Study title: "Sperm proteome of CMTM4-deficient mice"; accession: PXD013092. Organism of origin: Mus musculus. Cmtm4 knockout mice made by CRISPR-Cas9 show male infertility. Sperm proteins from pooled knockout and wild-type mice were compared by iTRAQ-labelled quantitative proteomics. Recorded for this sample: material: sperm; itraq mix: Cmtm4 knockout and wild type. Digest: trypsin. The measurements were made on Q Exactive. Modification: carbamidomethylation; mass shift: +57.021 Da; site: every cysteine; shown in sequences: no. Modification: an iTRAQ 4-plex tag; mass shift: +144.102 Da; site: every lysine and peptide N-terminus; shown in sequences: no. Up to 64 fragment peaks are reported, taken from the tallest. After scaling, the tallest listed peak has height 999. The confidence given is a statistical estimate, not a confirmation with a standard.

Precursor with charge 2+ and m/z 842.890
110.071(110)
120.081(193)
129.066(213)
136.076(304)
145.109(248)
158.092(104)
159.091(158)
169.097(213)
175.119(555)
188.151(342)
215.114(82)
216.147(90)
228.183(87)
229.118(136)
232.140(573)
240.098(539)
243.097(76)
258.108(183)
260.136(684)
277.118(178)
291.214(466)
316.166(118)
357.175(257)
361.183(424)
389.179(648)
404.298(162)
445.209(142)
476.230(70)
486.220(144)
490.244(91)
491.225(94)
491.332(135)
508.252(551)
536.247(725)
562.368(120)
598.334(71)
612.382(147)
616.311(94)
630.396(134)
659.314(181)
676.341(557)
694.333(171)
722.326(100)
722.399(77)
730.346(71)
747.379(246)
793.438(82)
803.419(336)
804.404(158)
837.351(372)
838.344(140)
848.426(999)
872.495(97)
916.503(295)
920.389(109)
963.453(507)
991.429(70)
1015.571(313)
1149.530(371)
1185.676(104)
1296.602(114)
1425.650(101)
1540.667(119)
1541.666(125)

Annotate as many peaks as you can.
y1 +R 175.119, y2 +G 232.140, y3 +E 361.183, y4 +F 508.252, y6 +PA 676.341, y7 +A 747.379, y8 +T 848.426, y9 +D 963.453, y10 +W 1149.530, y11 +F 1296.602, y12 +E 1425.650, b1 +D 260.136, b2 +E 389.179, b3 +F 536.247, b4 +W 722.326, b5 +D 837.351, y1-NH3 158.092, y2-NH3 215.114, y4-H2O 490.244, y4-NH3 491.225, y6-NH3 659.314, y7-NH3 730.346, b6-H2O 920.389, b7-H2O 991.429, a4 694.333, internal AP 169.097, internal EF 277.118, internal PAF 316.166, internal PAFE 445.209, imm F 120.081, imm W 159.091, cleaved tag 145.109

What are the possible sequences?
1. DEFWDTAPAFEGR	high

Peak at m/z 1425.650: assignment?
What appears at m/z 1425.650 is y12, namely the last 12 residues (EFWDTAPAFEGR), charge 1+.